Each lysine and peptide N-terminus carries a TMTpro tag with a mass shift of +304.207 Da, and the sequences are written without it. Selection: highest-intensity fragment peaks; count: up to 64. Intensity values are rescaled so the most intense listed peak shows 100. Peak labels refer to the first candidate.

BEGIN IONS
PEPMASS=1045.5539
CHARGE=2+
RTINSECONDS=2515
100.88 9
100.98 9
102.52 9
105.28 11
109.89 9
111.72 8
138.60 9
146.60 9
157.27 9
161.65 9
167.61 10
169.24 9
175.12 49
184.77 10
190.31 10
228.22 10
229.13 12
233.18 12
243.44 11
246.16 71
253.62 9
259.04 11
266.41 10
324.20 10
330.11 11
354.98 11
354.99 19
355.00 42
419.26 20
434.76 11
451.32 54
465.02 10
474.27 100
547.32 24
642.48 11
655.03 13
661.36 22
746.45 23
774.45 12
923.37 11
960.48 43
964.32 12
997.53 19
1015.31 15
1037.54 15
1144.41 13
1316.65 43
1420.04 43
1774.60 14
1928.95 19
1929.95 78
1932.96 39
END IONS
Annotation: 175.12: y1 | 246.16: y2 | 474.27: y4 | 960.48: y9 | 1316.65: y12 | 419.26: b1 | 547.32: b2 | 661.36: b3 | 774.45: b4 | 229.13: y2-NH3 | 746.45: a4
Proposed sequence: NQNINLENSLGDVEAR
Reliability: secure, 99%
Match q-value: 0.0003

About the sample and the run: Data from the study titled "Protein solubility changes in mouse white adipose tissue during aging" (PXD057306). The sample was taken from Mus musculus. Tissue fractions run on short SDS gels, in-gel trypsin digestion, 18-plex TMT labeling, pooling, basic pH reverse phase fractionation; nano C18 90 min gradient, Q Exactive HF data-dependent HCD MS/MS. Conditions of this sample: run type: fraction series; material: white adipose tissue; fraction: basic pH reverse phase fraction 19. Protease used: trypsin. The instrument was Q Exactive HF, and the fragmentation method was HCD.